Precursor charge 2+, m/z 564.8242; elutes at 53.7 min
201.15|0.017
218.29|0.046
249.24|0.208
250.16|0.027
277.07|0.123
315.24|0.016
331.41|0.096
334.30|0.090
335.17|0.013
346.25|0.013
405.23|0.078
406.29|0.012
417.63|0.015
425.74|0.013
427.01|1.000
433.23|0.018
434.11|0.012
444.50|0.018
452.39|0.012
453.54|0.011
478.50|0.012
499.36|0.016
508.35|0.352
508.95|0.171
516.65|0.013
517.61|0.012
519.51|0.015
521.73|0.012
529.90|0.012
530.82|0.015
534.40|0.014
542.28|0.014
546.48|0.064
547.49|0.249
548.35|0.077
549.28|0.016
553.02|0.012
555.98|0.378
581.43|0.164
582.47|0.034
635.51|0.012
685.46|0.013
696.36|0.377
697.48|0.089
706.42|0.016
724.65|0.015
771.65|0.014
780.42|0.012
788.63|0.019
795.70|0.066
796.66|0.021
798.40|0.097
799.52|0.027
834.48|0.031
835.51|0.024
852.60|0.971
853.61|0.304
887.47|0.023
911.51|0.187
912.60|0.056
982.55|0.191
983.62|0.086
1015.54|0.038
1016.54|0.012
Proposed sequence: LYGVDHLIAK, 99%
Mods: none
Theoretical neutral mass: 1127.6339 Da
Mass error: -0.0 ppm
Backbone bonds with an ion: 8 of 9
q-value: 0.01
Protein: Formate acetyltransferase (SAMN02745229_02783, A0A1M5ZWD1)
Residues: 193-202
Order taken from the database: H6-L7
Peak assignments: y2 (218.29), y3 (331.41), y5 (581.43), y6 (696.36), y7 (795.70), y8 (852.60), y8++ (427.01), y9 (1015.54), y9++ (508.35), b2 (277.07), b3 (334.30), b7 (798.40), b8 (911.51), b9 (982.55), y8-H2O (834.48), a2 (249.24), a4 (405.23), p-H2O++ (555.98), y5 isotope (582.47), y6 isotope (697.48), y7 isotope (796.66), b7 isotope (799.52), y8 isotope (853.61), b8 isotope (912.60), b9 isotope (983.62), y9 isotope (1016.54)

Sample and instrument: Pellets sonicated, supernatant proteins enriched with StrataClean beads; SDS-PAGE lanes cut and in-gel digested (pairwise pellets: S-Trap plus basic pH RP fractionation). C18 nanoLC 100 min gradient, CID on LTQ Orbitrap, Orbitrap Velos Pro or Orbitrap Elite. The digest was prepared with trypsin. Fragmentation type: CID. Fragment tolerance: 0.5 m/z.